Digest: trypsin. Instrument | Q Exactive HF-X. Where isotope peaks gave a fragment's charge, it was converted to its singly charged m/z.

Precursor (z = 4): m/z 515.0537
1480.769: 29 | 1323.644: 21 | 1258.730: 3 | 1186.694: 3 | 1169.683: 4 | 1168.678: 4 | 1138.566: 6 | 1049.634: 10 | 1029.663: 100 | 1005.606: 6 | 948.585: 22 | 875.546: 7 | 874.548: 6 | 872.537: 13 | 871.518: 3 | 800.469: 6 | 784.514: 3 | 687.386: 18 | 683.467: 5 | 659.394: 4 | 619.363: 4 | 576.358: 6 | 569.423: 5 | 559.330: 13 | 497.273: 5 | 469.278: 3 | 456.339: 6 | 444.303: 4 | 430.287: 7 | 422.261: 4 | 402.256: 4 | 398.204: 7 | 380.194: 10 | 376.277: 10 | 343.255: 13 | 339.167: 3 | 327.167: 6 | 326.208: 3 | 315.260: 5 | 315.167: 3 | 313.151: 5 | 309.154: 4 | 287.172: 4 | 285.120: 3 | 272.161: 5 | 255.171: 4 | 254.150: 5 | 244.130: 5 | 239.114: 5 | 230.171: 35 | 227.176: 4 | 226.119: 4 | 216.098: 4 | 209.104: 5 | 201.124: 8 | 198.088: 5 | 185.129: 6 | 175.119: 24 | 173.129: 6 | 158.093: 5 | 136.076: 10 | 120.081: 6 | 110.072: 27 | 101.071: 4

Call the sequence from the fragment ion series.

Precursor record: m/z 515.0537 | charge 4+ | neutral mass 2056.186 Da.

y ladder, read from the C-terminal end, beginning with water plus a proton (19.018):
y1 175.119: +156.101 = R
y? 948.585: +773.466 = a gap that this step does not resolve
y? 1049.634: +101.049 = T
y? 1186.694: +137.060 = H
Beyond the last y ion, up to the whole peptide (MH+): 870.50 = a gap that this step does not resolve

The b series goes from the N-terminus, and its starting value is a proton (1.007):
b1 343.255: +342.248 = L/I with the terminal +229.16
b2 430.287: +87.032 = S
b3 559.330: +129.043 = E
b4 687.386: +128.056 = Q
b5 800.469: +113.083 = L/I
b6 871.518: +71.049 = A

Combined: [+229.1629]-LSEQLAHT[773.466 Da]R. These steps give only the mass of each gap. Each L may be isoleucine.

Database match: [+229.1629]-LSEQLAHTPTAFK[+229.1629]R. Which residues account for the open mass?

773.466: PTAFK[+229.1629], 773.464 by calculation
Peptide mass: 2056.184 Da (calculated).

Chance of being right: 0.99
Explained peaks:
230.171,cleaved tag
110.072,Imm-H
175.119,y1
948.585,y6
687.386,b4
559.330,b3
343.255,b1
1049.634,y7
430.287,b2
800.469,b5
120.081,Imm-F
158.093,y1-NH3
315.260,a1
659.394,a4
101.071,Imm-Q
1169.683,y8-H2O+i
1168.678,y8-H2O
1186.694,y8
871.518,b6